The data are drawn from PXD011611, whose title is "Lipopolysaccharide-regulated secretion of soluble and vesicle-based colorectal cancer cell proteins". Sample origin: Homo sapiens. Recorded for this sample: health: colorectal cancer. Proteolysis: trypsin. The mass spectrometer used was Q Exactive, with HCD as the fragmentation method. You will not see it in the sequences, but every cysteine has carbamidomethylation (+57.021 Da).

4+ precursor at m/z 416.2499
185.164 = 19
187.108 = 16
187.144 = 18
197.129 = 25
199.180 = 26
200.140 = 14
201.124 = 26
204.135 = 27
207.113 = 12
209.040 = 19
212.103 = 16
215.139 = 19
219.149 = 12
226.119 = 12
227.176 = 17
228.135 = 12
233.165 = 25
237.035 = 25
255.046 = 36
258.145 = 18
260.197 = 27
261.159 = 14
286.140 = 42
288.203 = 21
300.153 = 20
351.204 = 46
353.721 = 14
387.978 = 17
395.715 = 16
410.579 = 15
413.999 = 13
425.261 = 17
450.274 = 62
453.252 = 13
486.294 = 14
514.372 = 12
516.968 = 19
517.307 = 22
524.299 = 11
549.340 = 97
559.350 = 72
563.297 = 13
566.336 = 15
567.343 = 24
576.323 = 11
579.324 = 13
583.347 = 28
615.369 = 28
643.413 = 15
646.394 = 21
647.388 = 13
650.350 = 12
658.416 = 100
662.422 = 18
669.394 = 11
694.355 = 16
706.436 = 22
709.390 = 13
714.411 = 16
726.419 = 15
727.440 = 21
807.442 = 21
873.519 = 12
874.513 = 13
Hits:
  LPNLTHLNLSGNKLK	90%
Error: +4.8 ppm; Bond coverage: 7 of 14; Protein match: Acidic leucine-rich nuclear phosphoprotein 32 family member B (ANP32B, Q92688); Position in protein: 87-101; Protein's organism: Homo sapiens; Observed mass: 1660.970 Da; Residues the ladder does not order: L4-L7, N8-L9, G11-K13, L14-K15
Ions assigned: 260.197: y2+ | 559.350: y5+ | 646.394: y6+ | 873.519: y8+ | 669.394: y12++ | 726.419: y13++ | 516.968: y14+++ | 387.978: y14++++